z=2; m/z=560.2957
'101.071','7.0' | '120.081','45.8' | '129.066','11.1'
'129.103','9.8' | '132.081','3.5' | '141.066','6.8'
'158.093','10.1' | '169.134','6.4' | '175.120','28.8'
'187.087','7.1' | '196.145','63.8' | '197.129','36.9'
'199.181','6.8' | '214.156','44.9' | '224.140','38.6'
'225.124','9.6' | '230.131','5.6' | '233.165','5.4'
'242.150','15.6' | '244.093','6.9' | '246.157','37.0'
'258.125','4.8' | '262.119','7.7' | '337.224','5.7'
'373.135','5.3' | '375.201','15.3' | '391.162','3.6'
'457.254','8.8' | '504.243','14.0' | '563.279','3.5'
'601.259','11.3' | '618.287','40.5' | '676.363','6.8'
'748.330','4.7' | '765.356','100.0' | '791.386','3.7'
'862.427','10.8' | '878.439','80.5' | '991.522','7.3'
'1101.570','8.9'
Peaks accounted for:
a1 101.071
F immonium 120.081
y1-NH3 158.093
y1 175.120
a2 214.156
b2-H2O 224.140
b2-NH3 225.124
b2 242.150
int. NE 244.093
y2 246.157
int. FN 262.119
b3-H2O 337.224
int. NEE 373.135
y3 375.201
int. FNE 391.162
y4 504.243
y5-NH3 601.259
y5 618.287
y6-NH3 748.330
y6 765.356
y7 878.439
y8 991.522
Putative IDs:
* QLIFNEEAR | tentative
* QLLFNEEAR | tentative
These differ only by I and L, which have the same mass.
Observed mass: 1118.577 Da

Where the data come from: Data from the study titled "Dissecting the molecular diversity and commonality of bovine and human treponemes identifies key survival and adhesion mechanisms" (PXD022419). Sample conditions: material: cell pellet. The digesting enzyme was trypsin. Mass spectrometer used: Q Exactive.